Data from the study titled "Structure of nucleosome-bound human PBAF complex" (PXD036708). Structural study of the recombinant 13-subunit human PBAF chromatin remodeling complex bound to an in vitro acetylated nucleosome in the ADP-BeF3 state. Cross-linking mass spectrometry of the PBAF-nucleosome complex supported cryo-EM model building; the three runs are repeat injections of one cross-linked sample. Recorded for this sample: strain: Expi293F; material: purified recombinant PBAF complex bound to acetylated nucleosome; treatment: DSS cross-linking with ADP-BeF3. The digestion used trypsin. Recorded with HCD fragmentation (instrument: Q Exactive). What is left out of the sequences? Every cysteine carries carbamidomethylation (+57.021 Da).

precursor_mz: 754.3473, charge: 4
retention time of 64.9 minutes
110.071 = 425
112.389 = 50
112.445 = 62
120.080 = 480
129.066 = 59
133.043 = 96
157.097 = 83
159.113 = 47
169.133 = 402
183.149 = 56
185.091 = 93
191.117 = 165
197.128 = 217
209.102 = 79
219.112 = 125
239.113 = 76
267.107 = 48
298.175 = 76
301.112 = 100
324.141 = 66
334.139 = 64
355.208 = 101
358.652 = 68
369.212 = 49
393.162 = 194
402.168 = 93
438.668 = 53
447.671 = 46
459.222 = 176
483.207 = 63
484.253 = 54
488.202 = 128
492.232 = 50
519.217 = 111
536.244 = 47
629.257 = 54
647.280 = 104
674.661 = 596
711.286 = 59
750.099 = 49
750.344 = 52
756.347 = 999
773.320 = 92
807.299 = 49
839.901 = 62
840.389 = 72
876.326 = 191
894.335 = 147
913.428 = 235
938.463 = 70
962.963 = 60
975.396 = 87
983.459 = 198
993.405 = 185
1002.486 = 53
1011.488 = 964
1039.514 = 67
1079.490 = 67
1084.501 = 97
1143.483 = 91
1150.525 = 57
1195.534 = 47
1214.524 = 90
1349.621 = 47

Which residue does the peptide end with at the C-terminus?
Lysine, written K.

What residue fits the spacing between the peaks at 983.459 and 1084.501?
The gap comes to 101.042. The residue that fits is threonine (T), residue mass 101.048.

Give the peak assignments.
355.208: y3; 484.253: y4; 773.320: y6; 983.459: y8; 492.232: y8++; 1084.501: y9; 1349.621: y11; 839.901: y14++; 913.428: y15++; 962.963: y16++; 1011.488: y17++; 674.661: y17+++; 219.112: b2; 334.139: b3; 519.217: b5; 647.280: b6; 807.299: b7; 894.335: b8; 993.405: b9; 1195.534: y10-NH3; 1002.486: y17-H2O++; 876.326: b8-H2O; 975.396: b9-H2O; 191.117: a2; 169.133: int(VP-CO); 197.128: int(VP); 209.102: int(HA); 239.113: int(TH); 267.107: int(EH); 301.112: int(DGQ); 459.222: int(PVFD); 629.257: int(PLCEE); 110.071: Imm-H; 120.080: Imm-F; 133.043: Imm-C(cam)

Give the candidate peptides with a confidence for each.
FADGQQCSVPVFDITHQTPLCEEHAK, 99%

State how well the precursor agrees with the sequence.
The calculated m/z is 754.3497, so the error is -3.2 ppm.

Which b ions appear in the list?
b2, b3, b5, b6, b7, b8 and b9.

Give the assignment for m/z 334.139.
For m/z 334.139, the assignment is b3: the first 3 residues (FAD), charge 1+.

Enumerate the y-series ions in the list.
y3, y4, y6, y8, y9, y11, y14, y15, y16 and y17.